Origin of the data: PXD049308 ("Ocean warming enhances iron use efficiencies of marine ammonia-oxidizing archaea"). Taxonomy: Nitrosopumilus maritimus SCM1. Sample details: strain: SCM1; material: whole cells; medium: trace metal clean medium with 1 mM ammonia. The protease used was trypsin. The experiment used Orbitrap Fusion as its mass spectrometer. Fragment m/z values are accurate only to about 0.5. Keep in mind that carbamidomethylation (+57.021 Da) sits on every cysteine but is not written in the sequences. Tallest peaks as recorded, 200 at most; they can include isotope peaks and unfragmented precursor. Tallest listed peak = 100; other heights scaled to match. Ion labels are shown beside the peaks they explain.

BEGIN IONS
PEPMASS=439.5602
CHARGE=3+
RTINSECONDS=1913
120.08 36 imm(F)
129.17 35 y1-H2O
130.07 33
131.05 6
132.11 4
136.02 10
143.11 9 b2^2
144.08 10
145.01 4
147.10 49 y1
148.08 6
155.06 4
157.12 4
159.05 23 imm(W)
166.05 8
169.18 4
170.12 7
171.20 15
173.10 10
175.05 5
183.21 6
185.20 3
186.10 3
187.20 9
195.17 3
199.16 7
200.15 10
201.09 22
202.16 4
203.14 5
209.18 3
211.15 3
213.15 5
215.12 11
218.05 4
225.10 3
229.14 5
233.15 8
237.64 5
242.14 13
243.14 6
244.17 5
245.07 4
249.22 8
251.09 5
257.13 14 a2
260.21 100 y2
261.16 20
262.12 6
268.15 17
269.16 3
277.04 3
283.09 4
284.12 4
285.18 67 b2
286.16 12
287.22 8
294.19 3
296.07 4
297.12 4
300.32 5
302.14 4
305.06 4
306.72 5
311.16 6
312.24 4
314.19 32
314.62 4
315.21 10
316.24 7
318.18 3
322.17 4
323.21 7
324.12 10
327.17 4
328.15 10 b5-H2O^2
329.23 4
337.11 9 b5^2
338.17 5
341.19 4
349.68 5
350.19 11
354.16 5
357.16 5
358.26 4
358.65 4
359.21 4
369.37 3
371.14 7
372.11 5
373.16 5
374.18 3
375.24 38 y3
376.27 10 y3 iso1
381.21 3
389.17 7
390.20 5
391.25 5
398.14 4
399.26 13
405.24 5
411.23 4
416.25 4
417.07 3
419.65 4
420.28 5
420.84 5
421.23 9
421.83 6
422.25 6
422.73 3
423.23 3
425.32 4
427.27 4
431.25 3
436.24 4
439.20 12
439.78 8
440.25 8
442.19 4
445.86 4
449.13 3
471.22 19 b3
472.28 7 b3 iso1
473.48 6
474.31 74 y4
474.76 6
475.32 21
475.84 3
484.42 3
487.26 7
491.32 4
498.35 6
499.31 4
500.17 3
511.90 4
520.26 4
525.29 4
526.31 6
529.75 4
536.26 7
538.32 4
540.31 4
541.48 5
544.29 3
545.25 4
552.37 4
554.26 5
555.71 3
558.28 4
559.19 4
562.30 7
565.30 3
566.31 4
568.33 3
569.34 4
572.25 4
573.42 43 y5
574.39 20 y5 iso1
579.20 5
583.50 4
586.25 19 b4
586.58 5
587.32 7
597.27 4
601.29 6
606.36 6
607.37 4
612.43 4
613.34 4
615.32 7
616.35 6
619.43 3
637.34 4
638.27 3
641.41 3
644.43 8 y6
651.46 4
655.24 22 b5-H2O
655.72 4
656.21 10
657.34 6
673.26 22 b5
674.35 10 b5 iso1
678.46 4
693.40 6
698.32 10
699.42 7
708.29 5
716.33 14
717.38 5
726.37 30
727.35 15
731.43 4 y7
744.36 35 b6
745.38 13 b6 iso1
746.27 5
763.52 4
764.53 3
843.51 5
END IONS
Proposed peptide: FHWDSAVVDIK, secure
Theoretical neutral mass: 1315.6561 Da
Explained intensity: 39%
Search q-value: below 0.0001
Species: Nitrosopumilus maritimus
Order taken from the database: F1-H2